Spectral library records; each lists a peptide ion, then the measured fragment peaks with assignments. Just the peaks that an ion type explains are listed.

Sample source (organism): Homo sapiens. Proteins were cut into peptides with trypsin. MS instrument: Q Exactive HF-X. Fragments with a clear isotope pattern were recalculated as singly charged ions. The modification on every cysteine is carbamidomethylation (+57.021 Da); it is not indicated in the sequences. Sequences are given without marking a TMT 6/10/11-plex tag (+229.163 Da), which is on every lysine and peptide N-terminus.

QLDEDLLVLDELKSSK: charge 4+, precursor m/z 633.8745
230.171 55 cleaved tag
358.229 10 b1
376.277 17 y1
463.309 7 y2
471.317 7 b2
550.341 20 y3
586.341 17 b3
830.412 100 b5
907.602 18 y4
943.496 57 b6
1020.685 18 y5
1056.582 20 b7
1149.728 35 y6
1264.755 45 y7
1377.840 60 y8
1476.908 35 y9
1589.991 6 y10
Chance of being right: 0.99